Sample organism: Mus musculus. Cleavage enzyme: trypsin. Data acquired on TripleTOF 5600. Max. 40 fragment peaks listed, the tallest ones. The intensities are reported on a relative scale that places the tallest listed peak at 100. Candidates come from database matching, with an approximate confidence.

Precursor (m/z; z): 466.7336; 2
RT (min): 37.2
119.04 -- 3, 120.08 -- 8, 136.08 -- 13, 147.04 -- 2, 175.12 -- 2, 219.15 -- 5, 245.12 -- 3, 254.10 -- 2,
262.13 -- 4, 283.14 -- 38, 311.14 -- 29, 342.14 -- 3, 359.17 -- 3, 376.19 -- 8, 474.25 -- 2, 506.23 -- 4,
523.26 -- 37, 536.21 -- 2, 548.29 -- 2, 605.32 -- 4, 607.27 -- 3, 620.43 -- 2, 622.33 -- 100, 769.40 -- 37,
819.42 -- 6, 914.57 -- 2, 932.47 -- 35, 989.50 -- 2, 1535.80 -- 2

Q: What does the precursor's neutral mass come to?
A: 931.453 Da, calculated as (m/z − 1.00728) × 2.

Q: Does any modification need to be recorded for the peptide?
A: None.

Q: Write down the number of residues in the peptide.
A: Peptide length = 7 residues.

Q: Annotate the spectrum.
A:
- y1 +R, 175.12
- y3 +NS, 376.19
- y4 +F, 523.26
- y4²⁺, 262.13
- y5 +V, 622.33
- y6 +F, 769.40
- b2 +YF, 311.14
- y2-NH3, 245.12
- a2, 283.14
- parent, 932.47
- Y immonium, 136.08

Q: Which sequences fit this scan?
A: YFVFNSR (very high, 99%)

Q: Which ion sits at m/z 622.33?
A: Ion y5 is the peak at m/z 622.33: the last 5 residues (VFNSR), charge 1+.

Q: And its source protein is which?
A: Sodium-coupled neutral amino acid transporter 4 (Slc38a4, Q8R1S9), residues 325 to 331.

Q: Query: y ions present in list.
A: y1, y3, y4, y5 and y6.

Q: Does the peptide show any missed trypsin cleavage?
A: None.